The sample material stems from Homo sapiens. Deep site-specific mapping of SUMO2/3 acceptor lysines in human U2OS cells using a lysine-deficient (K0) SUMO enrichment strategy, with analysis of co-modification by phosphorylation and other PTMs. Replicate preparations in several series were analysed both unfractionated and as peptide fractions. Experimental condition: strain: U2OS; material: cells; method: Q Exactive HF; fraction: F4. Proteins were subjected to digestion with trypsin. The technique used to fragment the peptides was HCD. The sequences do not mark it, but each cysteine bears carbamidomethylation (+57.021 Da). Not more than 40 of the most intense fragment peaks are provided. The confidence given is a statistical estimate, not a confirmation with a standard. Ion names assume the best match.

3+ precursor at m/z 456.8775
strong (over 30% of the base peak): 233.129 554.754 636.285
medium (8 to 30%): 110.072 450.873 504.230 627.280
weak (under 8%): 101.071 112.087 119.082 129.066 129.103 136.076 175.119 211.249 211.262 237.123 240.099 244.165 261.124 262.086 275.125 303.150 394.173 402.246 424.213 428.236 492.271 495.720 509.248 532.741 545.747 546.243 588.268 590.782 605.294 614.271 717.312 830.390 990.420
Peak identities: 112.087 is immonium R-NH3; 136.076 is immonium Y; 175.119 is y1; 233.129 is a2; 261.124 is b2; 262.086 is int TC; 303.150 is y4(2+); 424.213 is y6(2+); 428.236 is y3-NH3; 450.873 is prec-H2O(3+); 495.720 is y7-NH3(2+); 504.230 is y7(2+); 545.747 is y8-H2O(2+); 546.243 is y8-NH3(2+); 554.754 is y8(2+); 588.268 is y4-NH3; 605.294 is y4; 627.280 is y9-H2O(2+); 636.285 is y9(2+); 717.312 is y5-NH3; 830.390 is y6-NH3; 990.420 is y7-NH3
Ranking:
1) PYTCLECNRR 99%
Molecular formula: C55H89N19O18S2
Monoisotopic mass: 1367.6074 Da
Error: +2.4 ppm
Matched intensity: 87%
Protein: Zinc finger protein 689 (ZNF689, Q96CS4)
Location: 288-297
Measured neutral mass: 1367.611 Da
Order not shown by the fragments: L5-E6, C7-R9